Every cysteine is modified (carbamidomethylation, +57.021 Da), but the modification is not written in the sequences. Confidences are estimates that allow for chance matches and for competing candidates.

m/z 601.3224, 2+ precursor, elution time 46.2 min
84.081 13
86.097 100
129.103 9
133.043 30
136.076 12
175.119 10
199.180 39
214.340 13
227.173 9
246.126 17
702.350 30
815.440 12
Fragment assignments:
86.097,imm(L/I)
133.043,imm(C(cam))
175.119,y1
199.180,a2
227.173,b2
702.350,y7
815.440,y8
Proposed peptide: IICIGSPTGQR
Certainty: 90%
PTMs: only the fixed ones; Molecular formula: C50H88N16O16S; Theoretical neutral mass: 1200.6285 Da; Explained intensity: 78%; Bond coverage: 4 of 10; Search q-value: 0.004

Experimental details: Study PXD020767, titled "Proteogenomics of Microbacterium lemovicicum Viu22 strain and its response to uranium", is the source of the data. The sample originates from Microbacterium sp. LEw-1055. The sample: strain: Viu22. Enzyme: trypsin. Instrument used: Q Exactive HF.